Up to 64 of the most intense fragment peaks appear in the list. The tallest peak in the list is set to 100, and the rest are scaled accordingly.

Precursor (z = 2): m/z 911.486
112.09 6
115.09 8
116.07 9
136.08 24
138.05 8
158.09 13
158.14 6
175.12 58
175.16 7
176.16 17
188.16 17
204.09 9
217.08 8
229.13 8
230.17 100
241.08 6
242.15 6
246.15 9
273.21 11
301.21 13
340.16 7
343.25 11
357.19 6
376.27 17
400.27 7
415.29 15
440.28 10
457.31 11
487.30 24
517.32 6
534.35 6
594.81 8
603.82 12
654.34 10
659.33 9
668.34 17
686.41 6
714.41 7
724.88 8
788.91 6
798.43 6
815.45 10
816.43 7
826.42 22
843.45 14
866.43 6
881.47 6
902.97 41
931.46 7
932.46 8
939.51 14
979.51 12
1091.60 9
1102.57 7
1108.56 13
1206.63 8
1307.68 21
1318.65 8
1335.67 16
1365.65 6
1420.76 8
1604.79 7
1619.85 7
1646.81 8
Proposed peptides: {"[TMT6plex]-ARQEELYSELQAR": "99%"}
Molecular formula: C75[13C]4H129N22[15N]O26
Share of listed intensity explained: 71%
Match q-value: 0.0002
Taxon: Homo sapiens
Observed mass: 1820.957 Da
Residues whose order the peaks leave open: Q3-E4, Y7-S8
Peak labels:
112.09 immonium R-NH3
136.08 immonium Y
158.09 y1-NH3
175.12 y1
217.08 internal SE
229.13 y2-NH3
230.17 whole tag
242.15 internal LQ
246.15 y2
273.21 a1
301.21 b1
357.19 y3-NH3
440.28 b2-NH3
457.31 b2
487.30 y4
594.81 b8-H2O²⁺
603.82 b8²⁺
659.33 b9-H2O²⁺
668.34 b9²⁺
686.41 a4
714.41 b4
724.88 b10²⁺
788.91 b11²⁺
815.45 a5
826.42 b5-NH3
843.45 b5
866.43 y7
902.97 prec-NH3²⁺
939.51 b6-NH3
979.51 y8
1102.57 b7-NH3
1108.56 y9
1206.63 b8
1307.68 a9
1318.65 b9-NH3
1335.67 b9
1365.65 y11

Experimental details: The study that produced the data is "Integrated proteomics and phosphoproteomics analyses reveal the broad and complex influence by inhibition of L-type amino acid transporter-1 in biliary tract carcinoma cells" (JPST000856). The biological material was derived from Homo sapiens. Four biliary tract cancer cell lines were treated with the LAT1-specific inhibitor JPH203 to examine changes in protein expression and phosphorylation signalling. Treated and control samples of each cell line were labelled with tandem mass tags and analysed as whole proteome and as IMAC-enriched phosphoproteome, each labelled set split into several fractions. Sample conditions: strain: KKU-213; material: biliary tract cancer cells; extract: whole proteome. The protease here was trypsin. Measurements were performed with Q Exactive as the instrument.